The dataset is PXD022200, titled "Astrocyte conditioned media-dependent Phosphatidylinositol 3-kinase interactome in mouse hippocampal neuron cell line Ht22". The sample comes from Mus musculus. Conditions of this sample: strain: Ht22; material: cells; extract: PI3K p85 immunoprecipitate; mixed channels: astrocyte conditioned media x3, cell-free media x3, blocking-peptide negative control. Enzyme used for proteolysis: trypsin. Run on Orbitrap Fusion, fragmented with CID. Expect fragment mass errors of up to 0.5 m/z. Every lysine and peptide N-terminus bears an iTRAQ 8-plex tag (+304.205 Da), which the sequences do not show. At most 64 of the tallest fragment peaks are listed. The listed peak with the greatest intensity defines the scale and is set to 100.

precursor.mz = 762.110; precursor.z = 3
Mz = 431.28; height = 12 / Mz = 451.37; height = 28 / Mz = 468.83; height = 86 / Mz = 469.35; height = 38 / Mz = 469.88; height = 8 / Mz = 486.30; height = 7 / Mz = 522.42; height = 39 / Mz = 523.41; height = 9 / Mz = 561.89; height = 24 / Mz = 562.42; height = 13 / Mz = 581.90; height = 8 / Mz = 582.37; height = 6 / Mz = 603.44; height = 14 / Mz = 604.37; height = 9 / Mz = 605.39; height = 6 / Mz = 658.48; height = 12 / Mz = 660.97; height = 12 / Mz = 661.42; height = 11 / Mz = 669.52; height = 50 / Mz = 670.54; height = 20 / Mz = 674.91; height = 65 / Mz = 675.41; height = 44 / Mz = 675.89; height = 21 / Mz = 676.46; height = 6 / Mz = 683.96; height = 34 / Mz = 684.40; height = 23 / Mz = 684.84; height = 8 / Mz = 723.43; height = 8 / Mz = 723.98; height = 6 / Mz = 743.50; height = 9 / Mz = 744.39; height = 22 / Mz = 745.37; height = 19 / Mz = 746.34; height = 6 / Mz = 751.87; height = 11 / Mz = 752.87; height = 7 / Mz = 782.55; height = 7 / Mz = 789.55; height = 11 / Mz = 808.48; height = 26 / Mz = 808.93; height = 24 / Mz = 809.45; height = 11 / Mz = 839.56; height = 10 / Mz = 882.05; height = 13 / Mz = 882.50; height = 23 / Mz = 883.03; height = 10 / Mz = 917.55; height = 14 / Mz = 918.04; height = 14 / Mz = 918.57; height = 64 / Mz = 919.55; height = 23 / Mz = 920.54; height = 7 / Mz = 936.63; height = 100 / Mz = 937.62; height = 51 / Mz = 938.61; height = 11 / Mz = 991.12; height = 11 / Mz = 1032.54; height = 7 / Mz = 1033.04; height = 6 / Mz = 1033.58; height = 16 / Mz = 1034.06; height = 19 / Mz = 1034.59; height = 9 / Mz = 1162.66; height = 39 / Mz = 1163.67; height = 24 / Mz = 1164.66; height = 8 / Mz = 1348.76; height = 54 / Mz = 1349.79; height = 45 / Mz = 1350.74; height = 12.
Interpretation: AAGVSVEPFWPGLFAK
Confidence in the match: very strong, 99%
Close rivals: -
PTMs: only the fixed ones; Calculated mass: 2283.2877 Da; Share of listed intensity explained: 63%; Bond coverage: 10 of 15; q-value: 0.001; Protein's organism: Mus musculus; Measured neutral mass: 2283.308 Da; Order taken from the database: A1-V4, S5-V6, P8-F9
Marked peaks: 451.37 is y1, 468.83 is y6^2, 486.30 is b3-18, 522.42 is y2, 523.41 is y2 13C, 561.89 is y7^2, 581.90 is b9^2, 603.44 is b4, 669.52 is y3, 670.54 is y3 13C, 674.91 is b10^2, 683.96 is y9^2, 723.43 is b11^2, 751.87 is b12^2, 782.55 is y4, 789.55 is b6, 808.48 is b13^2, 839.56 is y5, 882.05 is b14^2 or y13-18^2, 917.55 is b15^2, 918.57 is b7, 936.63 is y6, 937.62 is y6 13C, 1162.66 is b9, 1163.67 is b9 13C, 1348.76 is b10, 1349.79 is b10 13C